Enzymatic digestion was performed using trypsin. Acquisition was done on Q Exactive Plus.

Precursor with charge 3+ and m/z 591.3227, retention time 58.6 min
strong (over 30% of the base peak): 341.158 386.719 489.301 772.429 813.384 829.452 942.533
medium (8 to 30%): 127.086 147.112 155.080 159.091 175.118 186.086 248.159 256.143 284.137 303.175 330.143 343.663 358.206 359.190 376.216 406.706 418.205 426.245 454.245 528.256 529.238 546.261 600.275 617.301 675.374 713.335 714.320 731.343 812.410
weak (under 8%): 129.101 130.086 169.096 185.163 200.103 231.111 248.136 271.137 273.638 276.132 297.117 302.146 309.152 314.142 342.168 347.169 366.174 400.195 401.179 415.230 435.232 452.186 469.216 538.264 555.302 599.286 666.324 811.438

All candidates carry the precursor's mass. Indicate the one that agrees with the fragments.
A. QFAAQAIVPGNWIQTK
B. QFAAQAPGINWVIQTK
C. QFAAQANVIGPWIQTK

C, which is QFAAQANVIGPWIQTK. Matching b and y ions: 11 for A, 9 for B and 16 for C.

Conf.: 99%
Matched peaks: 829.452 y7; 772.429 y6; 489.301 y4; 942.533 y8; 341.158 int. GPW; 813.384 b8-NH3; 386.719 y6²⁺; 546.261 b5; 731.343 b7; 376.216 y3; 675.374 y5; 713.335 b7-H2O; 714.320 b7-NH3; 159.091 imm(W); 617.301 b6; 359.190 y3-NH3; 284.137 int. PW; 528.256 b5-H2O; 529.238 b5-NH3; 358.206 y3-H2O; 186.086 int. AN; 418.205 b4; 330.143 b3-NH3; 454.245 int. IGPW; 127.086 int. GP-CO; 600.275 b6-NH3; 248.159 y2; 155.080 int. GP; 256.143 int. PW-CO; 147.112 y1; 347.169 b3; 200.103 int. AQ; 276.132 b2; 401.179 b4-NH3; 314.142 int. QAN; 129.101 y1-H2O; 400.195 b4-H2O; 248.136 a2; 415.230 y7²⁺; 130.086 y1-NH3; 811.438 y7-H2O; 599.286 b6-H2O; 271.137 int. AAQ